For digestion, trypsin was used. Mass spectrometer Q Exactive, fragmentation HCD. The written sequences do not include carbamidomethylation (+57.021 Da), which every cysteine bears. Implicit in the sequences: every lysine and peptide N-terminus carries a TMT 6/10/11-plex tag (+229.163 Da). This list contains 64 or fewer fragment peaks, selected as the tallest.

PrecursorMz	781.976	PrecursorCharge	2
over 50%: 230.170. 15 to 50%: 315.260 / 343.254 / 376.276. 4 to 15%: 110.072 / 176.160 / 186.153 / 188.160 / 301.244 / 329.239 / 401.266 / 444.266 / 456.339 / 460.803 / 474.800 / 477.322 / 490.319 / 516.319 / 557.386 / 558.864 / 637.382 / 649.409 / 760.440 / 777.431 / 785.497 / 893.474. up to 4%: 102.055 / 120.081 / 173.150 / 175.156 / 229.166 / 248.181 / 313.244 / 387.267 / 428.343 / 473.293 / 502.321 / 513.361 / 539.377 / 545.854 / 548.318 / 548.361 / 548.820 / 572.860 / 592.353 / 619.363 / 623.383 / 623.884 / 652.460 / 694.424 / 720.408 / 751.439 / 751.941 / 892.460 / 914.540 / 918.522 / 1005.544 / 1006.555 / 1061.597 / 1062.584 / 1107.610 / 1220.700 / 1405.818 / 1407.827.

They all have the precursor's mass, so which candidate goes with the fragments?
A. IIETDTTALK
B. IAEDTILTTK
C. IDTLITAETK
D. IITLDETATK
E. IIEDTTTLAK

Selected: D, IITLDETATK.

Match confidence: 0.99
Peak annotations:
102.055 → immonium E
230.170 → whole tag
315.260 → a1
343.254 → b1
376.276 → y1
428.343 → a2
456.339 → b2
477.322 → y2
539.377 → b3-H2O
548.361 → y3
557.386 → b3
649.409 → y4
652.460 → b4-H2O
760.440 → y5-H2O
785.497 → b5
893.474 → y6
914.540 → b6
1006.555 → y7
1107.610 → y8
1220.700 → y9
Probably mixed in: VDKFM(+15.99)IELDGTENK, 3+, precursor 781.44. Ions: b2 444.266, y2 490.319, y3 619.363, y4 720.408, y5 777.431, y6 892.460, y7 1005.544